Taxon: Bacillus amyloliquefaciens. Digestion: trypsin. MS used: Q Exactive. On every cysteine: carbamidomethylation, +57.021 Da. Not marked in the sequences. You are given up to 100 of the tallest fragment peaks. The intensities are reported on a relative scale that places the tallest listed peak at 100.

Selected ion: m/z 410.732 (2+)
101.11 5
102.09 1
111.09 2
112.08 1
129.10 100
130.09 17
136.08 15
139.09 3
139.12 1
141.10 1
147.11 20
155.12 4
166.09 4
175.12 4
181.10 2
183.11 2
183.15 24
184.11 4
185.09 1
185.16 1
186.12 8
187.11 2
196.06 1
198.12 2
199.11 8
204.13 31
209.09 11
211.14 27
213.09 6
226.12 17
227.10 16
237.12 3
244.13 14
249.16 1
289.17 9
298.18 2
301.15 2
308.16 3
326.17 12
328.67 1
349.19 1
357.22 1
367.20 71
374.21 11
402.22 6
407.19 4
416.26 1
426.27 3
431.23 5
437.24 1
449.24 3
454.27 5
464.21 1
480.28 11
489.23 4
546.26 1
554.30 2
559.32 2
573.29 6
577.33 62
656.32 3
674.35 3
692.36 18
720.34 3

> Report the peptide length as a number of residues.
A total of 7 residues.

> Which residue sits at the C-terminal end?
K, that is, lysine.

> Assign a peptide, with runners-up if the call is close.
1. KDPIYGK, probability 99%

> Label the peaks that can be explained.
{"101.11": "a(1)", "129.10": "y(1)-H2O", "130.09": "y(1)-NH3", "136.08": "imm. Y", "147.11": "y(1)", "183.15": "int PI-CO", "185.09": "int DP-CO", "186.12": "y(2)-H2O", "187.11": "y(2)-NH3", "204.13": "y(2)", "211.14": "int PI", "213.09": "int DP", "226.12": "b(2)-H2O", "227.10": "b(2)-NH3", "244.13": "b(2)", "289.17": "y(5)^2", "326.17": "int DPI", "349.19": "y(3)-H2O", "367.20": "y(3)", "374.21": "int PIY", "402.22": "parent-NH3^2", "426.27": "a(4)", "431.23": "int PIYG", "437.24": "b(4)-NH3", "454.27": "b(4)", "480.28": "y(4)", "489.23": "int DPIY", "577.33": "y(5)", "674.35": "b(6)", "692.36": "y(6)"}

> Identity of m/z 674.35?
The identity of the m/z 674.35 peak is b(6): the first 6 residues (KDPIYG), charge 1+.

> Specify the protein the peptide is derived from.
Small ribosomal subunit protein uS17 (rpsQ, A0AAP7N5U3), residues 32 to 38.